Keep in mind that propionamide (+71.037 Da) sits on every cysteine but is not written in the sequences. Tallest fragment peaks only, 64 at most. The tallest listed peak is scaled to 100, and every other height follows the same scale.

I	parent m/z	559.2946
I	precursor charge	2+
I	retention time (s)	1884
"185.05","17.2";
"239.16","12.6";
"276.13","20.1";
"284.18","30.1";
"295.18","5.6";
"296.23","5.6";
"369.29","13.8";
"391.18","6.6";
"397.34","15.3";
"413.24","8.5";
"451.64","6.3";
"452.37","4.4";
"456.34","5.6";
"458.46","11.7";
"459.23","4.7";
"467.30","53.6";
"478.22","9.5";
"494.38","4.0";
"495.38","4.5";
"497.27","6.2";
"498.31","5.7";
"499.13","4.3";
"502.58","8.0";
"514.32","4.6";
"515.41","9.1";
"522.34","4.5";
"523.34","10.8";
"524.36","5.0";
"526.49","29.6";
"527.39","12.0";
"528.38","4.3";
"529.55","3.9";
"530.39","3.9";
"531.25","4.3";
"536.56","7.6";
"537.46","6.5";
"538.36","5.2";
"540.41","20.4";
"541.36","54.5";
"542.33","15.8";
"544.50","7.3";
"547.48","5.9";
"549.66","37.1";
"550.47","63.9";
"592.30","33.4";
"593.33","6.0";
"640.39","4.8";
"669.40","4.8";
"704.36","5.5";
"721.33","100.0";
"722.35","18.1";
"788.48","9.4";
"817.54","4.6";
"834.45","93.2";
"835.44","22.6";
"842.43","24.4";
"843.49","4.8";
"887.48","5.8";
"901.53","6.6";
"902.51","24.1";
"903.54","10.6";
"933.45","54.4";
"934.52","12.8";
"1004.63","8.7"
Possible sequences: {"IAVIENSDTR": "secure"}
Modified residues: none | Chemical formula: C46H80N14O18 | Share of listed intensity explained: 61% | Backbone bonds with an ion: 8 of 9 | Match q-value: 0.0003 | Taxon: Clostridioides difficile | Measured neutral mass: 1116.575 Da
Marked peaks: [(185.05, "b2+"), (276.13, "y2+"), (284.18, "b3+"), (369.29, "a4+"), (391.18, "y3+"), (397.34, "b4+"), (458.46, "y8-H2O++"), (467.30, "y8++"), (478.22, "y4+"), (550.47, "precursor-H2O++"), (592.30, "y5+"), (593.33, "y5+ isotope"), (640.39, "b6+"), (704.36, "y6-NH3+"), (721.33, "y6+"), (722.35, "y6+ isotope"), (834.45, "y7+"), (835.44, "y7+ isotope"), (842.43, "b8+"), (843.49, "b8+ isotope"), (933.45, "y8+"), (934.52, "y8+ isotope"), (1004.63, "y9+")]

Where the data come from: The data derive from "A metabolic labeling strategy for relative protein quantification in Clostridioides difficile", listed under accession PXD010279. The sample was taken from Clostridioides difficile 630. The sample: strain: 630Δerm; material: cells; extract: cytosolic protein fraction; medium: brain heart infusion (BHI) complex medium; time: late exponential phase; internal standard: 15N-labelled cells grown on 15N-CDCM. The proteins were cleaved with trypsin. MS/MS on LTQ Orbitrap Velos, fragmentation by CID. Fragments were measured at unit resolution, so match them within 0.5 m/z.